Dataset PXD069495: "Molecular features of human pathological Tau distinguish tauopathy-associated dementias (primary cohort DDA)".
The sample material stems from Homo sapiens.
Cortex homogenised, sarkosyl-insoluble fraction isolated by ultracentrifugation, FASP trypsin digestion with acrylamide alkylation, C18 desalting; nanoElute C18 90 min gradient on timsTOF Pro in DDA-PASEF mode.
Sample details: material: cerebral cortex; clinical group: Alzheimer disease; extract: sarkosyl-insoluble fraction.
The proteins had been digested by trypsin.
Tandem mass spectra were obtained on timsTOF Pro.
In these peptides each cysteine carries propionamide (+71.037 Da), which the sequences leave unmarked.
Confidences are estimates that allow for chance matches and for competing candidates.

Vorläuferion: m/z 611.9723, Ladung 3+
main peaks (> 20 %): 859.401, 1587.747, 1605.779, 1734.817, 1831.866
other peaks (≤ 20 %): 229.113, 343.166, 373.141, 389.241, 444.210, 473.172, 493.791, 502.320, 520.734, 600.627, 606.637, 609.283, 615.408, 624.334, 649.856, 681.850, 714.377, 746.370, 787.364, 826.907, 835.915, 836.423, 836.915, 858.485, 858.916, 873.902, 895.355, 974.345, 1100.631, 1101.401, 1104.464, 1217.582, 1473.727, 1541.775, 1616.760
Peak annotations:
y3+ 389.241
y4+ 502.320
y5+ 615.408
y7+ 858.485
y8++ 493.791
y9+ 1100.631
y10++ 624.334
y11++ 681.850
y12++ 746.370
y13+ 1605.779
y14+ 1734.817
b3+ 343.166
y12-H2O+ 1473.727
y13-CH4SO+ 1541.775
y13-H2O+ 1587.747
y14-H2O++ 858.916
y14-NH3++ 859.401
Candidates, best first:
1) VENEDM(ox)NKDQILLEK, probability 0.99
PTMs: oxidation on M6
Molecular formula: C76H128N20O30S
Calculated mass: 1832.8826 Da
Precursor error: +6.8 ppm
Cleavages seen: 11 of 14
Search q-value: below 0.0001
Species: Homo sapiens